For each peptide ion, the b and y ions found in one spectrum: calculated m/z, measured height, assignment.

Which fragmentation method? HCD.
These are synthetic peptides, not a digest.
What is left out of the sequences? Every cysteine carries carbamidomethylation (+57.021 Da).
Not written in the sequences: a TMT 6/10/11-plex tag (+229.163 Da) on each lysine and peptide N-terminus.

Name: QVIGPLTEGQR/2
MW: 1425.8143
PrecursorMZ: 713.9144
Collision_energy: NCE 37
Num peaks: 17
175.119 42 y1
358.229 100 b1
360.199 43 y3
457.297 79 b2
489.242 6 y4
570.381 53 b3
590.289 6 y5
627.403 48 b4
724.456 4 b5
800.426 21 y7
837.540 21 b6
857.448 58 y8
938.587 10 b7
970.532 47 y9
1067.630 12 b8
1069.600 46 y10
1124.651 8 b9

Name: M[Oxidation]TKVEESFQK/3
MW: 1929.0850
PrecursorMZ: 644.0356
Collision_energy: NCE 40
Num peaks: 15
376.276 85 y1
377.206 5 b1
418.259 3 b3 2+
504.334 53 y2
532.315 5 b5 2+
596.836 2 b6 2+
640.352 4 b7 2+
651.403 35 y3
713.886 2 b8 2+
726.927 100 y8 2+
738.435 54 y4
777.451 36 y9 2+
867.477 34 y5
996.520 36 y6
1095.588 23 y7

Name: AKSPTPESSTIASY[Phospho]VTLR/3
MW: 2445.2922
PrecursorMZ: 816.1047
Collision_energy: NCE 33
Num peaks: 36
175.119 34 y1
288.203 7 y2
301.207 7 b1
329.736 9 b2 2+
373.252 22 b3 2+
389.251 7 y3
421.779 3 b4 2+
445.213 2 y7 2+
472.302 100 b5 2+
488.319 4 y4
585.350 60 b7 2+
628.866 33 b8 2+
672.382 30 b9 2+
722.906 66 b10 2+
731.349 8 y5
745.497 6 b3
752.358 11 y13 2+
779.448 48 b11 2+
814.967 34 b12 2+
818.381 29 y6
858.483 9 b13 2+
889.418 61 y7
943.598 23 b5
979.997 6 b14 2+
1002.502 23 y8
1029.532 7 b15 2+
1073.553 5 y17 2+
1080.056 3 b16 2+
1103.550 13 y9
1136.598 7 b17 2+
1169.693 2 b7
1190.582 11 y10
1256.725 3 b8
1277.614 19 y11
1406.656 4 y12
1503.709 25 y13

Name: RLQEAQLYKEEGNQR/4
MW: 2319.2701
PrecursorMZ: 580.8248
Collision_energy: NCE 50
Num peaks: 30
175.119 100 y1
193.639 48 b1 2+
250.181 7 b2 2+
303.178 20 y2
314.211 20 b3 2+
378.732 70 b4 2+
386.271 42 b1
414.250 40 b5 2+
417.220 8 y3
418.221 2 y8 3+
474.242 71 y4
478.280 88 b6 2+
499.355 58 b2
530.324 5 b9 3+
534.822 16 b7 2+
545.296 6 y7 2+
573.338 5 b10 3+
603.284 37 y5
616.353 9 b8 2+
626.828 6 y8 2+
627.414 9 b3
673.374 3 b13 3+
683.370 4 y9 2+
732.327 30 y6
756.457 29 b4
827.494 25 b5
955.552 22 b6
1068.636 4 b7
1231.700 3 b8
1252.648 1 y8

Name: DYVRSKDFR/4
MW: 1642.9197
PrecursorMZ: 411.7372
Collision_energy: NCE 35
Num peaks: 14
175.119 14 y1
322.187 100 y2
345.197 34 b1
379.563 1 y7 3+
382.219 4 b4 2+
397.740 2 y4 2+
403.245 2 b6 3+
433.917 21 y8 3+
437.214 2 y3
441.256 14 y5 2+
441.587 93 b7 3+
490.610 5 b8 3+
508.260 22 b2
607.329 3 b3